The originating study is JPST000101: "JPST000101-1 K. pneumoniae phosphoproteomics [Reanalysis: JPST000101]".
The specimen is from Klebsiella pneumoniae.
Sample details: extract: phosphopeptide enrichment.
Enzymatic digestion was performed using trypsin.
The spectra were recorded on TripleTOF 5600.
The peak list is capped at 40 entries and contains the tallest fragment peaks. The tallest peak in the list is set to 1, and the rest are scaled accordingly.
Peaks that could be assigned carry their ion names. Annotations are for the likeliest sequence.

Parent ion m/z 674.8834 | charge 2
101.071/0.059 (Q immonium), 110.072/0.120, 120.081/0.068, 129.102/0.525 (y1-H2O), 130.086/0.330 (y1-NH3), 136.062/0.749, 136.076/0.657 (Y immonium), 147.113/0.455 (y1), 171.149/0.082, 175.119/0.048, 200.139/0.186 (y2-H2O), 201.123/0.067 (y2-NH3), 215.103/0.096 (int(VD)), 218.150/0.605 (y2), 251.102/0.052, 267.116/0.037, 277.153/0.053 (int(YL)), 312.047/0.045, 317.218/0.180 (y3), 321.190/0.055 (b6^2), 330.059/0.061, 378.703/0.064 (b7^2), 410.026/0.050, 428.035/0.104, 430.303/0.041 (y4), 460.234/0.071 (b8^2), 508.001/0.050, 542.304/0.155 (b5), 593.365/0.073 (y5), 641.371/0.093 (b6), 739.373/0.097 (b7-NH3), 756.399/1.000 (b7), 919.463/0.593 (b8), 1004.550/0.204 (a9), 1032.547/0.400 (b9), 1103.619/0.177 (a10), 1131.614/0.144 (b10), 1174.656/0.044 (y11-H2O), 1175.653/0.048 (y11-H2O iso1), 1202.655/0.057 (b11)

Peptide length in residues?
12 residues in total.

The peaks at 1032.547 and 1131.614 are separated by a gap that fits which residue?
Difference 99.067, in line with valine (V) (residue mass 99.068).

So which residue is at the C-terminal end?
Lysine [K].

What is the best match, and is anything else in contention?
RAQSVVDYLVAK
Estimated probability: 99%

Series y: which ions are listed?
y1, y2, y3, y4 and y5.

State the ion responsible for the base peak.
The ion b7 gives the peak at m/z 756.399; it corresponds to the first 7 residues (RAQSVVD), charge 1+.

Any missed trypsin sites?
1, namely after R1.